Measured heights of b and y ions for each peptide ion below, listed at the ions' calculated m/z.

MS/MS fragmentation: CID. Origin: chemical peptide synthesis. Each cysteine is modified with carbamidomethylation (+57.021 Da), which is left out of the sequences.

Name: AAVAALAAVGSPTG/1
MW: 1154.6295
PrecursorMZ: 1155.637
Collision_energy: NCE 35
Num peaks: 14
384.224 2 b(5)+
497.308 6 b(6)+
568.345 15 b(7)+
588.299 4 y(7)+
639.382 38 b(8)+
659.336 2 y(8)+
738.451 71 b(9)+
772.420 1 y(9)+
795.472 32 b(10)+
843.457 2 y(10)+
882.504 100 b(11)+
979.557 1 b(12)+
1013.563 1 y(12)+
1080.605 14 b(13)+

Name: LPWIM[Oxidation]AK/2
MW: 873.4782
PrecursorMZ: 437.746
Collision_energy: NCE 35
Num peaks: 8
211.144 6 b(2)+
332.678 11 y(5)++
365.185 2 y(3)+
381.204 100 y(6)++
397.223 2 b(3)+
478.269 6 y(4)+
664.349 28 y(5)+
761.401 10 y(6)+

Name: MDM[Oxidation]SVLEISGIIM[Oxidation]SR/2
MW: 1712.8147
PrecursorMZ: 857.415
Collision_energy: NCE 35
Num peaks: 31
247.075 2 b(2)+
262.151 3 y(2)+
394.110 7 b(3)+
409.186 20 y(3)+
446.750 2 y(8)++
481.142 3 b(4)+
511.271 1 y(9)++
522.270 51 y(4)+
580.211 21 b(5)+
617.347 2 y(11)++
635.354 13 y(5)+
660.863 48 y(12)++
692.376 86 y(6)+
693.295 31 b(6)+
734.381 36 y(13)++
779.408 99 y(7)+
791.894 3 y(14)++
822.337 37 b(7)+
892.492 59 y(8)+
935.421 48 b(8)+
1021.535 54 y(9)+
1022.453 52 b(9)+
1079.475 20 b(10)+
1134.619 100 y(10)+
1192.559 41 b(11)+
1233.687 7 y(11)+
1305.643 26 b(12)+
1320.719 14 y(12)+
1452.678 8 b(13)+
1467.755 1 y(13)+
1539.710 5 b(14)+

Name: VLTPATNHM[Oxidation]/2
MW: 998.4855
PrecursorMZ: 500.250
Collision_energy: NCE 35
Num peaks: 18
166.053 16 y(1)+
213.160 27 b(2)+
295.124 6 y(5)++
303.112 2 y(2)+
314.207 43 b(3)+
343.650 17 y(6)++
394.174 65 y(7)++
411.260 5 b(4)+
417.155 10 y(3)+
450.716 14 y(8)++
482.297 49 b(5)+
518.203 4 y(4)+
583.345 2 b(6)+
589.240 6 y(5)+
686.293 100 y(6)+
787.340 55 y(7)+
834.447 36 b(8)+
900.424 1 y(8)+

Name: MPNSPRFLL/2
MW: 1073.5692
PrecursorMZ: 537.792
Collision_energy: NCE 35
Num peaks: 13
229.101 5 b(2)+
245.186 2 y(2)+
343.143 4 b(3)+
415.703 3 b(7)++
423.745 4 y(7)++
430.175 8 b(4)+
472.245 100 b(8)++
645.408 25 y(5)+
683.329 1 b(6)+
732.440 15 y(6)+
830.398 3 b(7)+
846.483 20 y(7)+
943.536 20 y(8)+

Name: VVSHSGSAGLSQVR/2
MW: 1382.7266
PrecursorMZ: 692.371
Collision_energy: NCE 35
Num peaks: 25
274.187 2 y(2)+
402.246 5 y(3)+
423.235 10 b(4)+
489.278 20 y(4)+
510.267 16 b(5)+
549.786 46 y(11)++
567.289 6 b(6)+
593.302 100 y(12)++
602.362 5 y(5)+
605.315 1 b(13)++
642.836 13 y(13)++
654.321 7 b(7)+
659.383 34 y(6)+
725.358 10 b(8)+
730.421 18 y(7)+
782.379 5 b(9)+
817.453 14 y(8)+
874.474 60 y(9)+
895.463 13 b(10)+
961.506 81 y(10)+
982.495 3 b(11)+
1098.565 5 y(11)+
1110.554 4 b(12)+
1185.597 12 y(12)+
1209.622 9 b(13)+

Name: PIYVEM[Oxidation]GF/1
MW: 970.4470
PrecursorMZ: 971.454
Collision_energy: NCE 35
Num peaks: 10
370.143 21 y(3)+
374.207 45 b(3)+
473.276 48 b(4)+
499.186 26 y(4)+
598.254 40 y(5)+
602.318 100 b(5)+
749.354 99 b(6)+
761.317 86 y(6)+
806.375 48 b(7)+
874.401 3 y(7)+

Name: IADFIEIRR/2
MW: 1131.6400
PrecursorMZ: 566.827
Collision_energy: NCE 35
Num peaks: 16
175.119 6 y(1)+
185.128 1 b(2)+
287.177 2 y(4)++
300.155 5 b(3)+
331.220 2 y(2)+
343.719 2 y(5)++
417.253 100 y(6)++
444.304 10 y(3)+
447.224 7 b(4)+
474.767 13 y(7)++
510.285 6 y(8)++
573.347 3 y(4)+
686.431 9 y(5)+
689.350 3 b(6)+
948.526 1 y(7)+
958.536 13 b(8)+

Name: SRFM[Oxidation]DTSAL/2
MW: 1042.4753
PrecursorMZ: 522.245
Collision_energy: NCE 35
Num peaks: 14
203.139 7 y(2)+
244.140 3 b(2)+
290.171 4 y(3)+
377.663 2 b(6)++
391.219 6 y(4)+
421.179 3 b(7)++
456.698 100 b(8)++
506.246 3 y(5)+
538.244 4 b(4)+
653.281 4 y(6)+
754.319 11 b(6)+
800.349 4 y(7)+
841.351 18 b(7)+
912.388 41 b(8)+

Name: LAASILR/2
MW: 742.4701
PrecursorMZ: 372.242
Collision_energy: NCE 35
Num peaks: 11
175.119 4 y(1)+
185.128 38 b(2)+
280.182 3 y(5)++
288.203 6 y(2)+
315.700 1 y(6)++
343.198 4 b(4)+
401.287 9 y(3)+
456.282 3 b(5)+
559.356 100 y(5)+
569.366 2 b(6)+
630.393 11 y(6)+

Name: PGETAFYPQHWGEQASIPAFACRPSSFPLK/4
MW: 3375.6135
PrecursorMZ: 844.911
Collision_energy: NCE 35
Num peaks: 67
284.124 8 b(3)+
311.184 1 y(8)+++
357.250 5 y(3)+
385.172 5 b(4)+
456.209 7 b(5)+
493.259 2 y(13)+++
504.318 2 y(4)+
530.954 2 y(14)+++
546.287 2 y(9)++
559.964 1 y(15)+++
564.759 6 b(10)++
581.805 1 y(10)++
583.643 1 y(16)+++
591.350 1 y(5)+
603.277 10 b(6)+
626.329 3 y(17)+++
655.340 4 y(11)++
657.799 9 b(11)++
678.382 4 y(6)+
686.309 5 b(12)++
688.351 2 y(19)+++
690.858 3 y(12)++
739.385 85 y(13)++
750.831 18 b(13)++
766.341 18 b(7)+
775.435 8 y(7)+
795.927 34 y(14)++
814.860 11 b(14)++
850.379 2 b(15)++
863.393 2 b(8)+
868.069 7 b(23)+++
871.101 100 y(23)+++
874.961 20 y(16)++
893.895 9 b(16)++
900.420 3 b(24)+++
925.455 54 y(24)+++
929.431 5 b(25)+++
931.536 11 y(8)+
938.991 14 y(17)++
950.437 10 b(17)++
958.442 5 b(26)+++
974.478 73 y(25)+++
991.452 6 b(9)+
998.157 49 y(26)+++
998.963 18 b(18)++
1003.512 11 y(18)++
1007.464 7 b(27)+++
1032.023 96 y(19)++
1034.482 6 b(19)++
1039.815 8 b(28)+++
1074.854 10 y(28)+++
1077.510 9 b(29)+++
1091.567 4 y(9)+
1093.861 30 y(29)+++
1108.016 1 b(20)++
1125.062 31 y(20)++
1128.511 13 b(10)+
1143.534 3 b(21)++
1162.604 6 y(10)+
1193.592 11 y(21)++
1257.621 1 y(22)++
1301.600 1 b(23)++
1306.147 6 y(23)++
1309.672 2 y(11)+
1314.590 2 b(11)+
1387.679 2 y(24)++
1477.762 8 y(13)+

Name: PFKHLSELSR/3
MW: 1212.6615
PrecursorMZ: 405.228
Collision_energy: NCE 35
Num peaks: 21
175.119 3 y(1)+
245.128 10 b(2)+
255.645 3 b(4)++
262.151 8 y(2)+
312.187 63 b(5)++
352.701 15 y(6)++
355.703 24 b(6)++
373.223 10 b(3)+
375.235 27 y(3)+
420.224 10 b(7)++
421.230 53 y(7)++
476.766 10 b(8)++
485.277 46 y(8)++
504.278 41 y(4)+
510.282 7 b(4)+
520.282 2 b(9)++
558.812 100 y(9)++
591.310 75 y(5)+
623.366 3 b(5)+
704.394 12 y(6)+
841.453 12 y(7)+

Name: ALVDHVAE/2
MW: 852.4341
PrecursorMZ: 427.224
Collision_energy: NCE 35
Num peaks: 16
148.060 18 y(1)+
185.128 33 b(2)+
219.098 8 y(2)+
284.197 6 b(3)+
318.166 2 y(3)+
335.164 7 y(6)++
353.698 7 b(7)++
391.706 4 y(7)++
399.224 2 b(4)+
455.225 2 y(4)+
536.283 2 b(5)+
570.252 20 y(5)+
635.351 12 b(6)+
669.320 100 y(6)+
706.388 46 b(7)+
782.404 2 y(7)+

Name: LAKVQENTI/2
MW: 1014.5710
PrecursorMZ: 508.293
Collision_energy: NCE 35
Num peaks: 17
185.128 15 b(2)+
233.150 18 y(2)+
313.223 15 b(3)+
347.193 12 y(3)+
392.222 3 b(7)++
412.292 36 b(4)+
442.745 100 b(8)++
451.751 6 y(8)++
476.235 61 y(4)+
540.350 67 b(5)+
604.294 18 y(5)+
669.393 39 b(6)+
703.362 27 y(6)+
783.436 27 b(7)+
831.457 48 y(7)+
884.484 33 b(8)+
902.494 9 y(8)+